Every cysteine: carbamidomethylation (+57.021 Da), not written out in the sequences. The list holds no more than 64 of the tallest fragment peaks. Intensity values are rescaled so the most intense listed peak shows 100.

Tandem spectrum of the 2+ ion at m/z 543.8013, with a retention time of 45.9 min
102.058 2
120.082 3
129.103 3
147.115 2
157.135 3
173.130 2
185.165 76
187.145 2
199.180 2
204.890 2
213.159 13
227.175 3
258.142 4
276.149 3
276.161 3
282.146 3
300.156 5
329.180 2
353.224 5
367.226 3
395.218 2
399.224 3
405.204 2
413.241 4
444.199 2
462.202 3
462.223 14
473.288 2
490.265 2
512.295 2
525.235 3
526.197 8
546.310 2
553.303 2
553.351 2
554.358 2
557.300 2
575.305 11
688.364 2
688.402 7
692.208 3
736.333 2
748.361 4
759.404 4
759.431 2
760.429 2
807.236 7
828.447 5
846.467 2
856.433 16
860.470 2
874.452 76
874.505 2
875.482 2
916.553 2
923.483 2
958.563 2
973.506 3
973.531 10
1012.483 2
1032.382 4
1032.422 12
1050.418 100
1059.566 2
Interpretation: LVS(+27.99)ALIGEEK
ID confidence: 90%
Other possibilities: -
Modified residues: formylation on S3
Theoretical neutral mass: 1085.5968 Da
Precursor mass error: -8.1 ppm
Precursor neutral mass: 1085.588 Da
Residues whose order the peaks leave open: none
Annotation: y1-H2O 129.10 | y1 147.12 | a2 185.17 | b2 213.16 | internal-LI 227.18 | y2-H2O 258.14 | y2 276.16 | internal-S(+27.99)AL-H2O 282.15 | internal-S(+27.99)AL 300.16 | b4 399.22 | y3 405.20 | internal-S(+27.99)ALI 413.24 | y4 462.22 | y5-H2O 557.30 | y5 575.31 | y6 688.40 | y7 759.43 | y8-H2O 856.43 | y8 874.45 | y9 973.53

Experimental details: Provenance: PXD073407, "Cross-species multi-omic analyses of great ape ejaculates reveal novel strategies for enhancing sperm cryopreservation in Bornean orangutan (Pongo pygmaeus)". Species listed for the study: Pan troglodytes and Pongo pygmaeus. Sample details: material: sperm cells. The digestion used trypsin. Measured on Orbitrap Fusion.